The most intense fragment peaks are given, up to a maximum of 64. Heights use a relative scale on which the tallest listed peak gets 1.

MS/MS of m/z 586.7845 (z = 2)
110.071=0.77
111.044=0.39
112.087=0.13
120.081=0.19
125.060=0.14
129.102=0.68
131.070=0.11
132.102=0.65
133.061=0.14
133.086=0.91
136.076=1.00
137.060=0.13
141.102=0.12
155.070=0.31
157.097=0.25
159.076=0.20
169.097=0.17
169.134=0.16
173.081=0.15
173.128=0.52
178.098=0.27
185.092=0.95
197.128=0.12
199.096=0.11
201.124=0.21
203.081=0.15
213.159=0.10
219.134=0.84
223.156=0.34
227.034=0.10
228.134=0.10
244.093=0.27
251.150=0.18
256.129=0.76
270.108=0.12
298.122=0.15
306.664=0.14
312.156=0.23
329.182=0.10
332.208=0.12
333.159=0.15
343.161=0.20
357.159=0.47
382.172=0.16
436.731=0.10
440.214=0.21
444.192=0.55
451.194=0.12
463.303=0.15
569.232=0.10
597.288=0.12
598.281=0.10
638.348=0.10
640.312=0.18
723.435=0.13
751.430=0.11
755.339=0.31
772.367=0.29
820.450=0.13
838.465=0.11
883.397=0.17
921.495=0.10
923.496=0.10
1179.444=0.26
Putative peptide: SPMQPVDQASL
Match probability: 0.99
PTMs: none
Calculated mass: 1171.5543 Da
Share of listed intensity explained: 32%
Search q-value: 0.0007
From protein: Interleukin-2 receptor subunit alpha (IL2RA, P01589)
Residues: 111-121
Taxon: Homo sapiens
Peak assignments:
110.071=0.77 <unknown>
111.044=0.39 <unknown>
112.087=0.13 <unknown>
120.081=0.19 <unknown>
125.060=0.14 <unknown>
129.102=0.68 <unknown>
131.070=0.11 <unknown>
132.102=0.65 <y1>
133.061=0.14 <unknown>
133.086=0.91 <unknown>
136.076=1.00 <unknown>
137.060=0.13 <unknown>
141.102=0.12 <unknown>
155.070=0.31 <unknown>
157.097=0.25 <a2>
159.076=0.20 <unknown>
169.097=0.17 <unknown>
169.134=0.16 <unknown>
173.081=0.15 <unknown>
173.128=0.52 <unknown>
178.098=0.27 <unknown>
185.092=0.95 <b2>
197.128=0.12 <unknown>
199.096=0.11 <unknown>
201.124=0.21 <y2-H2O>
203.081=0.15 <unknown>
213.159=0.10 <unknown>
219.134=0.84 <y2>
223.156=0.34 <unknown>
227.034=0.10 <unknown>
228.134=0.10 <unknown>
244.093=0.27 <unknown>
251.150=0.18 <unknown>
256.129=0.76 <unknown>
270.108=0.12 <unknown>
298.122=0.15 <b3-H2O>
306.664=0.14 <unknown>
312.156=0.23 <internal-PVD>
329.182=0.10 <unknown>
332.208=0.12 <unknown>
333.159=0.15 <unknown>
343.161=0.20 <internal-VDQ>
357.159=0.47 <internal-PMQ>
382.172=0.16 <unknown>
436.731=0.10 <unknown>
440.214=0.21 <internal-QPVD>
444.192=0.55 <b4>
451.194=0.12 <unknown>
463.303=0.15 <unknown>
569.232=0.10 <unknown>
597.288=0.12 <unknown>
598.281=0.10 <internal-PVDQAS>
638.348=0.10 <unknown>
640.312=0.18 <b6>
723.435=0.13 <unknown>
751.430=0.11 <unknown>
755.339=0.31 <b7>
772.367=0.29 <unknown>
820.450=0.13 <unknown>
838.465=0.11 <unknown>
883.397=0.17 <b8>
921.495=0.10 <unknown>
923.496=0.10 <unknown>
1179.444=0.26 <unknown>

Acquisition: The sample material stems from Homo sapiens. Experimental condition: material: lung tumor tissue; clinical group: non-small cell lung carcinoma; extract: MHC class I immunoprecipitation (W6/32), eluted peptides. Digestion: none; peptides measured without protease treatment. The mass spectrometer was orbitrap.